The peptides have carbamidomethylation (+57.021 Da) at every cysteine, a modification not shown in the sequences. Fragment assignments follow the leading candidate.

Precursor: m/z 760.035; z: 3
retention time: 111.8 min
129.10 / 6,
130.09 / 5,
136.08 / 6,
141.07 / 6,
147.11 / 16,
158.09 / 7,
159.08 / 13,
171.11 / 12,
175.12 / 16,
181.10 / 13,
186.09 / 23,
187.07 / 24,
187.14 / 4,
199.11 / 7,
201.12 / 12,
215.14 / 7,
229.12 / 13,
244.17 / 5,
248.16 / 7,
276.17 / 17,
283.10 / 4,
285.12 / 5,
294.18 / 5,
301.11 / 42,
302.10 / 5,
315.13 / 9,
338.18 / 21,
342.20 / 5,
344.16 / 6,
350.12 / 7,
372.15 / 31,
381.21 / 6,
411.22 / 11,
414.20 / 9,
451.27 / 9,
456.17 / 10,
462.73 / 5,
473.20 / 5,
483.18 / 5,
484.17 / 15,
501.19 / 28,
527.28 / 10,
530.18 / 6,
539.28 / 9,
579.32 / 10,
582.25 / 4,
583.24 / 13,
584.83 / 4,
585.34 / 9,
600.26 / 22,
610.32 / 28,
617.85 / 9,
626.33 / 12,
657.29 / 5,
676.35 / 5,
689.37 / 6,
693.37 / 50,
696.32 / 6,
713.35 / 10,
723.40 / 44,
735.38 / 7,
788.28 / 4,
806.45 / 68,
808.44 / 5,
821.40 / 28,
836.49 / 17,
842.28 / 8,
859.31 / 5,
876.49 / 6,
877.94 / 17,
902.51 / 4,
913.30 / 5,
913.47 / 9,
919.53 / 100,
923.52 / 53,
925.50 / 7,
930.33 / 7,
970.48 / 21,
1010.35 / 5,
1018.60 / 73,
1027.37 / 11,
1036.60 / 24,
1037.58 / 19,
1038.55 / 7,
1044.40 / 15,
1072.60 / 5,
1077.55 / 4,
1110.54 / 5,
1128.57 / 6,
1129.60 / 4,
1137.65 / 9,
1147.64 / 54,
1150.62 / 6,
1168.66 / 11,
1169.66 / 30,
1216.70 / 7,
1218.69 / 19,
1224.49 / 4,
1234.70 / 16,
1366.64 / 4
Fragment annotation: {"y1-H2O": 129.10, "y1-NH3": 130.09, "Imm-Y": 136.08, "y1": 147.11, "a2": 159.08, "b2": 187.07, "y2": 248.16, "b3": 302.10, "y3": 411.22, "b5": 530.18, "y4": 539.28, "y5": 610.32, "y11^2+": 617.85, "y6": 723.40, "b8": 788.28, "y7": 836.49, "b9-NH3": 842.28, "b9": 859.31, "y8": 923.52, "b11-NH3": 1027.37, "y9": 1036.60, "b11": 1044.40, "y10": 1137.65, "y11-H2O": 1216.70, "b13-H2O": 1224.49, "y11": 1234.70}
Best match: ADDNNSNGAANPTLSILAQYTK, probability 99%
PTMs: none
Matched intensity: 25%
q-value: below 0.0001
Residues the ladder does not order: A1-D2, S6-G8, A10-N11
Apparently also in the isolation window: DANAEVILNQLYR (2+), giving y1 175.12, b3 301.11, y2 338.18, b4 372.15, y3 451.27, b5 501.19, y4 579.32, b6 600.26, y5 693.37, b7 713.35, y6 806.45, y7 919.53, y8 1018.60, y9 1147.64, y10 1218.69

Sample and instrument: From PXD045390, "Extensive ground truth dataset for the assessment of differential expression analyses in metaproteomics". Protein cleavage by trypsin. Spectra were acquired by HCD fragmentation; the instrument was Orbitrap Exploris 480.